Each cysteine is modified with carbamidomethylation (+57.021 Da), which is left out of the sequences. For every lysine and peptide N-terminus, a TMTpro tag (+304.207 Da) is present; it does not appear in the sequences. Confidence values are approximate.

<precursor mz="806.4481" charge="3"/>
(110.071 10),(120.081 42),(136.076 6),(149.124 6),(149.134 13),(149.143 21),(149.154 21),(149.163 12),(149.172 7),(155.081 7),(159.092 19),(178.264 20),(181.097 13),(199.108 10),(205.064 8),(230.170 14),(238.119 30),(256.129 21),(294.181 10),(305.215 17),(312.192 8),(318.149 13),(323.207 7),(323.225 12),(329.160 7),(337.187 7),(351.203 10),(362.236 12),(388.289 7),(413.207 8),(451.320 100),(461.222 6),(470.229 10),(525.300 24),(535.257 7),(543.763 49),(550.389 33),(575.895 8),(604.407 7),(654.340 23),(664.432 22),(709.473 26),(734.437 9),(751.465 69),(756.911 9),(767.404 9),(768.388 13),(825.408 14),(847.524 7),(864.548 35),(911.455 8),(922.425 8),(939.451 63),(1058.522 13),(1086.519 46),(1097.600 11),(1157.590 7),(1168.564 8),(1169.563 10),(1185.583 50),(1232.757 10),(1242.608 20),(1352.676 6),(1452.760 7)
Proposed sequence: GYENGNFVGPTIISNVK
Confidence: 99%
Mods: only the fixed ones | Theoretical neutral mass: 2416.3248 Da | Share of listed intensity explained: 67% | Cleavages seen: 14 of 16 | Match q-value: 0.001 | Source protein: Methylmalonate-semialdehyde/malonate-semialdehyde dehydrogenase [acylating], mitochondrial (Aldh6a1, Q9EQ20) | Position in protein: 392-408 | Organism: Mus musculus
Interpreted peaks:
immonium F 120.081
immonium Y 136.076
internal GP 155.081
internal PT-H2O 181.097
internal PT 199.108
internal GPT-H2O 238.119
internal GPT 256.129
internal PTI-H2O 294.181
tag ion 305.215
internal PTI 312.192
b1 362.236
y1 451.320
b2 525.300
y2 550.389
b3 654.340
y3 664.432
y4-NH3 734.437
y4 751.465
b4 768.388
b5 825.408
y5-NH3 847.524
y5 864.548
a6 911.455
b6-NH3 922.425
b6 939.451
a7 1058.522
b7 1086.519
a8 1157.590
b8-NH3 1168.564
b8-NH3+i 1169.563
b8 1185.583
y9 1232.757
b9 1242.608

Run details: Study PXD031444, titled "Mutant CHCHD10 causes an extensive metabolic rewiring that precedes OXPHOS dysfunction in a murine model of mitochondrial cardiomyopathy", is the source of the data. Species sampled: Mus musculus. Experimental condition: material: heart. Enzyme: trypsin. Fragmentation: HCD; instrument: Orbitrap Fusion Lumos.